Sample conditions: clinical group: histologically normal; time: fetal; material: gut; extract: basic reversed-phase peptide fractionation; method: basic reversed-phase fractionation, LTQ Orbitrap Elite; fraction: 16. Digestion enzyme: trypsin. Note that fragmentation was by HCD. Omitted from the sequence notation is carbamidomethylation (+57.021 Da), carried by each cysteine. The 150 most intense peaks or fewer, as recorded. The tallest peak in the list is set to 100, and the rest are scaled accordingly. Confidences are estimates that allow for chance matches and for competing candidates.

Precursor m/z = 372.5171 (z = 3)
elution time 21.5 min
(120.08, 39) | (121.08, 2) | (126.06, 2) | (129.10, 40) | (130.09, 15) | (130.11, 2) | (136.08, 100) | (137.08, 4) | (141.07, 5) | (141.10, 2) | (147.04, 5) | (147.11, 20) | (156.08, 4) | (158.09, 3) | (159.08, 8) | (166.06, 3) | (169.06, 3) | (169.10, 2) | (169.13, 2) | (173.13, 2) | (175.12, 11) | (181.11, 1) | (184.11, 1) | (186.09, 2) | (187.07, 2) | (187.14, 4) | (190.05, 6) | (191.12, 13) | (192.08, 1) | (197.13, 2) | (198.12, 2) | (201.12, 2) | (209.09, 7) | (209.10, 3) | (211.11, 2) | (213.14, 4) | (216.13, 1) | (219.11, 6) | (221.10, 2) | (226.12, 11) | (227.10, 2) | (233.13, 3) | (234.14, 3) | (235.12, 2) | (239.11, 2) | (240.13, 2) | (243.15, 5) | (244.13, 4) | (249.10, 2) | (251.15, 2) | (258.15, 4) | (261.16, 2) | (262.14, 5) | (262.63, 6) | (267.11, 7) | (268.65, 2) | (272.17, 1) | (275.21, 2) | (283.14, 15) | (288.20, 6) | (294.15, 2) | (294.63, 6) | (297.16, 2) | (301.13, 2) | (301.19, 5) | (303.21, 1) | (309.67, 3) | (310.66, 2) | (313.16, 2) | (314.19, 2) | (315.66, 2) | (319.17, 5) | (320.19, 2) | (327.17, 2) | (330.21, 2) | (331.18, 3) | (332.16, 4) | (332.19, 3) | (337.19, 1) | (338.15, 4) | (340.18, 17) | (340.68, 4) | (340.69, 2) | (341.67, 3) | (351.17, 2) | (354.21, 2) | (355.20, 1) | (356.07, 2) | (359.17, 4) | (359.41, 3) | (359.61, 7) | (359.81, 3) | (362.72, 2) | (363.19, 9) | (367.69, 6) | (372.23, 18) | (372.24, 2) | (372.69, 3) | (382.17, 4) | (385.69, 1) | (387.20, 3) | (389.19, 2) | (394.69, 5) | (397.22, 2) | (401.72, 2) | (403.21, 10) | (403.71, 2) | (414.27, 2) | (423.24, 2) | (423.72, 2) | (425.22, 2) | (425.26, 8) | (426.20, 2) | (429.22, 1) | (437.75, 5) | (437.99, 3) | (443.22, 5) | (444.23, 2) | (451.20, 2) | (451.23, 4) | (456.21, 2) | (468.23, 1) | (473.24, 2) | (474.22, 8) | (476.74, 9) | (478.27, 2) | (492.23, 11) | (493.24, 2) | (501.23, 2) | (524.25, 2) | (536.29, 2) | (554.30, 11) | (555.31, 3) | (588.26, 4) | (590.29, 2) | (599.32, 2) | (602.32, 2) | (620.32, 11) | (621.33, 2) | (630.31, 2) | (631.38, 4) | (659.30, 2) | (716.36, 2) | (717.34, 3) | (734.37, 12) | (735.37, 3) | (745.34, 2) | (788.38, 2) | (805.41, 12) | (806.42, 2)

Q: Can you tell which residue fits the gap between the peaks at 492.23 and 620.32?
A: A difference of 128.09 is observed; it matches lysine (K), residue mass 128.09.

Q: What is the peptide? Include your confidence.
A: YFANKETDK
ID confidence: confident, 99%
Other contenders: none found

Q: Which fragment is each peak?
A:
136.08  immonium Y
129.10  y1-H2O
120.08  immonium F
147.11  y1
130.09  y1-NH3
283.14  a2
191.12  internal FA-CO
734.37  y6
805.41  y7
492.23  y4
620.32  y5
403.21  y7++
363.19  y3
476.74  y8++
474.22  y4-H2O
219.11  internal FA
367.69  y6++
443.22  internal ANKE
243.15  internal NK
262.14  y2
394.69  y7-NH3++
137.08  immonium Y isotope
382.17  b3
244.13  y2-H2O
258.15  internal KE
359.17  y6-NH3++
717.34  y6-NH3
735.37  y6 isotope
158.09  internal AN-CO
240.13  internal KE-H2O
403.71  y7++ isotope
788.38  y7-NH3
186.09  internal AN
493.24  y4 isotope
621.33  y5 isotope
444.23  internal ANKE isotope
716.36  y6-H2O
602.32  y5-H2O
473.24  internal NKET
310.66  y5++
121.08  immonium F isotope
130.11  y1-H2O isotope
468.23  y8-NH3++

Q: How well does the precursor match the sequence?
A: Using the theoretical m/z of 372.5171, one obtains an error of 0.0 ppm.

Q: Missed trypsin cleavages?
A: The sequence shows 1: after K5.